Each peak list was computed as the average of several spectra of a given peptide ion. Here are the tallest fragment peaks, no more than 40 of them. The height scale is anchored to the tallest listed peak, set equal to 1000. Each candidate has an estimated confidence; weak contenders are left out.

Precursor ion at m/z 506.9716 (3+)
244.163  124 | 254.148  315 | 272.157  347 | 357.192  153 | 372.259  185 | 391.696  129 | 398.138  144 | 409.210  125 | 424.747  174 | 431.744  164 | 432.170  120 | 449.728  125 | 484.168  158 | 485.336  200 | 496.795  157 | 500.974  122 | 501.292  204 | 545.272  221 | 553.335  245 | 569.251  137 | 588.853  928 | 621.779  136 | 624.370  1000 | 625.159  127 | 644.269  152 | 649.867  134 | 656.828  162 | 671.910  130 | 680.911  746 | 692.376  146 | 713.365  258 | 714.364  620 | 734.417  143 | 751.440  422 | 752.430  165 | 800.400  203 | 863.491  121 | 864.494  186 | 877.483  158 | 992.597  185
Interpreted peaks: 244.163 y2, 372.259 y3, 485.336 y4, 751.440 y6, 496.795 y8^2+, 553.335 y9^2+, 588.853 y10^2+, 624.370 y11^2+, 680.911 y12^2+, 272.157 b3, 734.417 y6-NH3, 431.744 y7-NH3^2+, 671.910 y12-H2O^2+, 254.148 b3-H2O, 501.292 precursor-NH3^3+
Best hit: GTLAALLQHELKPK
Probability correct: 99%
Theoretical neutral mass: 1517.8930 Da
Bonds covered: 9 of 13

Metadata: The sample derives from Zea mays. Ion dissociation was performed by CID.